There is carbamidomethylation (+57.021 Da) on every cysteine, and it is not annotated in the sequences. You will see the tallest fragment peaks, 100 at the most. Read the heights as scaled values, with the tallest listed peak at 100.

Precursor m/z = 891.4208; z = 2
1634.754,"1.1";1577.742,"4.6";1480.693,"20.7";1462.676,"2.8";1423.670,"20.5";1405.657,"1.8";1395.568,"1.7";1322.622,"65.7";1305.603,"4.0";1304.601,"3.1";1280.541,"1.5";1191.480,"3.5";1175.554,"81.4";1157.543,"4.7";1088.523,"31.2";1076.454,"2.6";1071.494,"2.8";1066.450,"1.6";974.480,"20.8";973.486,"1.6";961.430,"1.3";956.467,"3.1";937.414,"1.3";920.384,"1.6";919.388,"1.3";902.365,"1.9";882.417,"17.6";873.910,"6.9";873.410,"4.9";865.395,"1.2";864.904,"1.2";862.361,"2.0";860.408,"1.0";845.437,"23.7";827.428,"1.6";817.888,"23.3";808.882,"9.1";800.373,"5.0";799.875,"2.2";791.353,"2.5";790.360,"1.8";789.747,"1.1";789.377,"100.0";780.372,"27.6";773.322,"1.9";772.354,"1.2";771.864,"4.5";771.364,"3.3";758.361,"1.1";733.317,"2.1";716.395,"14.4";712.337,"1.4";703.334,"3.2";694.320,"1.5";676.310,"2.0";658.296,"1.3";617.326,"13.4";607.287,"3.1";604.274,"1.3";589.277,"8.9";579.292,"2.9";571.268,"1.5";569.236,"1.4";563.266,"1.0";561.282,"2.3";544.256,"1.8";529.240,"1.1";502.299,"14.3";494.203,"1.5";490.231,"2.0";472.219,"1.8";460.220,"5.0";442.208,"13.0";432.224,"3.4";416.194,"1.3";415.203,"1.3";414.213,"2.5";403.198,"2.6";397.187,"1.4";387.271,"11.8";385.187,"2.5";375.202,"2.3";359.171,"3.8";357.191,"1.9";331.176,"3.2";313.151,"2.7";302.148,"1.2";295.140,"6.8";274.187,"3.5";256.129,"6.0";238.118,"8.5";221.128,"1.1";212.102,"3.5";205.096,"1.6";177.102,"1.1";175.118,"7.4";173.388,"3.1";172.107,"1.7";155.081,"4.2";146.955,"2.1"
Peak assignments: y(14)^2 789.38 | y(10) 1175.55 | y(11) 1322.62 | y(9) 1088.52 | y(14)-H2O^2 780.37 | y(7) 845.44 | y(15)^2 817.89 | y(8) 974.48 | y(13) 1480.69 | y(12) 1423.67 | parent-H2O^2 882.42 | y(6) 716.40 | y(4) 502.30 | y(5) 617.33 | b(5)-H2O 442.21 | y(3) 387.27 | y(15)-H2O^2 808.88 | b(6)-H2O 589.28 | int. PGT-H2O 238.12 | y(1) 175.12 | int. PGT 256.13 | b(5) 460.22 | y(10)-H2O 1157.54 | y(14) 1577.74 | int. GP 155.08 | y(11)-NH3 1305.60 | b(4) 359.17 | int. GPG 212.10 | y(2) 274.19 | a(5) 432.22 | a(4) 331.18 | y(12)-H2O^2 703.33 | y(11)-H2O 1304.60 | b(6) 607.29 | y(8)-H2O 956.47 | a(6) 579.29 | y(13)-H2O 1462.68 | y(9)-NH3 1071.49 | int. GPGT 313.15 | int. PGTF 403.20 | b(7)-H2O 676.31 | int. PGTFS 490.23 | y(12)-H2O 1405.66 | b(13) 1395.57 | b(9)-NH3 920.38 | y(7)-H2O 827.43 | b(10) 1066.45 | b(2) 205.10 | b(7) 694.32 | b(12) 1280.54 | y(12)^2 712.34 | b(9)-H2O 919.39 | int. PGTFSN 604.27 | b(9) 937.41 | b(3) 302.15 | a(2) 177.10 | y(15) 1634.75
Candidate: FGPGTFSNQ(deam)EVDDIVR
Confidence: 0.95
Could also be: n/a
PTMs: deamidation on Q9; Precursor error: +0.1 ppm; Bonds covered: 15 of 15; Source protein: Menaquinol-cytochrome c reductase cytochrome c subunit (qcrC, A0A0D8FWD7); Protein positions: 225-240; Taxon: Ferrimicrobium acidiphilum; Measured neutral mass: 1780.827 Da; Order not shown by the fragments: none

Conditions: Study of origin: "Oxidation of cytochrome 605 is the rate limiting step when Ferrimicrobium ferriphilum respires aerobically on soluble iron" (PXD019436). This one is from Ferrimicrobium acidiphilum DSM 19497. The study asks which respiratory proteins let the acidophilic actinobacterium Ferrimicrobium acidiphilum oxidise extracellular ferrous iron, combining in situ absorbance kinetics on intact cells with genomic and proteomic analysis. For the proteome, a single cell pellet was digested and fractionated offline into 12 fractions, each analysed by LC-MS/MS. Sample conditions: run type: fraction series; strain: DSM 19497; material: cells; fraction: basic reverse phase fraction 07. Proteolytic enzyme: trypsin. Acquisition: HCD on Orbitrap Fusion.